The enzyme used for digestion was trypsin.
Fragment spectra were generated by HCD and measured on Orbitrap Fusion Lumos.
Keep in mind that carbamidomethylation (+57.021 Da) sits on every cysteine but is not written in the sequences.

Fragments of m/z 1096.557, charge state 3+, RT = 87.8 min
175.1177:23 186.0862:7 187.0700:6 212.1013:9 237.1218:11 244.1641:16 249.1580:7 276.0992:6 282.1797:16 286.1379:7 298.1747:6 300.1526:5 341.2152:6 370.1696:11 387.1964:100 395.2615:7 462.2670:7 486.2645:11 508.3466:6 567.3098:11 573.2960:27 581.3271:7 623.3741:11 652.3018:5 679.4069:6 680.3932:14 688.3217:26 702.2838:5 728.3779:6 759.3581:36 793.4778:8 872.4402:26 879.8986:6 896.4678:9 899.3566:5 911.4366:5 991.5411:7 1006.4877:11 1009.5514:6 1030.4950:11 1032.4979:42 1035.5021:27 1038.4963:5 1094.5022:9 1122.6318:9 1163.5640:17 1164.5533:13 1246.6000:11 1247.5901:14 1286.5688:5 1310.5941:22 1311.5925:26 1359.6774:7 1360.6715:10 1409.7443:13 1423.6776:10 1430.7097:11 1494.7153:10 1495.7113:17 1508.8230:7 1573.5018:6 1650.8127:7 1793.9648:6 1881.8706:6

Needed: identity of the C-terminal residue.
It is arginine (R).

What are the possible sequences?
GQ(deam)VPALLLDDGTLLTEGVAIM(ox)QYLADSVPDR
Conf.: 95%

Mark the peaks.
  175.1177 y1
  387.1964 y3
  486.2645 y4
  573.2960 y5
  688.3217 y6
  759.3581 y7
  872.4402 y8
  1035.5021 y9
  1163.5640 y10
  1310.5941 y11
  1423.6776 y12
  1494.7153 y13
  1650.8127 y15
  187.0700 b2
  286.1379 b3
  567.3098 b6
  680.3932 b7
  793.4778 b8
  1508.8230 b15
  370.1696 y3-NH3
  1246.6000 y11-CH4SO
  1359.6774 y12-CH4SO
  1430.7097 y13-CH4SO
  276.0992 int(M(ox)Q)
  282.1797 int(PAL)
  300.1526 int(LAD)
  341.2152 int(GVAI)
  395.2615 int(PALL)
  508.3466 int(PALLL)
  623.3741 int(PALLLD)
  1311.5925 y11 isotope
  1360.6715 y12-CH4SO isotope
  1495.7113 y13 isotope

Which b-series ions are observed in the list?
b2, b3, b6, b7, b8 and b15.

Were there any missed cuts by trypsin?
There are none.

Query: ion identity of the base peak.
m/z 387.1964 is identified as y3, representing the last 3 residues (PDR), charge 1+.